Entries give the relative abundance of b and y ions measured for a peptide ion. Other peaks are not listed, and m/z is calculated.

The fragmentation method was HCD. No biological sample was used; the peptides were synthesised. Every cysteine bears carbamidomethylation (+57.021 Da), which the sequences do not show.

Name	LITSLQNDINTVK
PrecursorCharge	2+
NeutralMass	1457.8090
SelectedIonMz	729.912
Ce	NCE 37
Mass	I(rel)	Ion
1232.648	40.7	y11
1131.600	30.6	y10
1044.568	21.3	y9
931.484	44.2	y8
803.426	59.9	y7
689.383	23.4	y6
574.356	42.7	y5
528.339	0.9	b5
522.788	1.3	y9^2
466.246	2.9	y8^2
461.272	62.2	y4
415.255	8.9	b4
347.229	23.4	y3
328.223	16.7	b3
246.181	20.1	y2
227.175	100.0	b2
147.113	25.0	y1

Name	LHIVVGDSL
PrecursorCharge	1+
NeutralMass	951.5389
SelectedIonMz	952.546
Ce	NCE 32
Mass	I(rel)	Ion
839.462	3.5	y8
821.452	4.2	b8
734.420	5.5	b7
702.403	2.9	y7
619.393	3.3	b6
589.319	5.4	y6
562.371	18.1	b5
490.251	7.1	y5
463.303	37.5	b4
364.234	100.0	b3
251.150	86.7	b2

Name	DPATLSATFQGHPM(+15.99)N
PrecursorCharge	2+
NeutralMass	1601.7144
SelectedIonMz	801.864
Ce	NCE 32
Mass	I(rel)	Ion
1390.642	2.7	y13
1319.605	11.6	y12
1218.557	26.7	y11
1105.473	76.4	y10
1018.441	36.4	y9
947.404	36.2	y8
846.356	24.1	y7
757.373	6.4	b8
699.288	12.5	y6
656.325	5.3	b7
585.288	21.4	b6
571.229	32.3	y5
514.208	12.4	y4
498.256	25.2	b5
385.172	93.3	b4
377.149	88.3	y3
284.124	100.0	b3
280.096	8.2	y2
213.087	68.1	b2
133.061	7.5	y1

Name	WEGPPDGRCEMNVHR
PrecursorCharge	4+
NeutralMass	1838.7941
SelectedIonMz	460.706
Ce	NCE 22
Mass	I(rel)	Ion
685.806	100.0	y11^2
682.283	12.3	b6
579.766	14.5	y9^2
551.912	12.2	y14^3
525.289	6.6	y4
508.898	73.1	y13^3
489.891	30.5	y12^3
457.540	4.4	y11^3
386.847	52.8	y9^3
316.129	27.5	b2
312.178	11.4	y2
175.119	5.2	y1

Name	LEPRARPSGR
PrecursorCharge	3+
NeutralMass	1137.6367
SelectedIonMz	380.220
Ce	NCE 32
Mass	I(rel)	Ion
643.363	7.4	y6
513.284	30.7	y9^2
482.770	12.5	b9^2
448.762	96.7	y8^2
416.225	8.4	y4
322.185	21.3	y6^2
243.134	15.1	b2
175.119	100.0	y1

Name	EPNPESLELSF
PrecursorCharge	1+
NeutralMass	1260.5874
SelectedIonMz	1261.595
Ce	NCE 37
Mass	I(rel)	Ion
896.400	2.5	b8
767.357	4.3	b7
654.273	4.0	b6
567.241	1.9	b5
438.198	13.8	b4
366.202	1.3	y3
341.146	33.9	b3
253.118	7.1	y2
227.103	100.0	b2
166.086	2.9	y1

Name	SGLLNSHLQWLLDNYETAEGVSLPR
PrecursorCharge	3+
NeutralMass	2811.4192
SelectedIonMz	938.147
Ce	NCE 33
Mass	I(rel)	Ion
1450.681	32.1	y13
1362.753	20.3	b12
1335.654	14.9	y12
1221.611	31.6	y11
1221.606	31.6	y21^2
1136.585	45.0	b10
1121.542	9.0	b20^2
1058.548	66.8	y10
950.505	59.4	b9
929.505	100.0	y9
877.947	19.1	b15^2
828.457	56.3	y8
822.447	24.0	b8
757.420	64.0	y7
628.378	76.8	y6
625.338	16.7	b11^2
571.356	9.6	y5
568.796	15.5	b10^2
472.288	52.6	y4
385.256	19.8	y3
371.229	9.0	b4
272.172	53.9	y2
258.145	19.4	b3
175.119	17.1	y1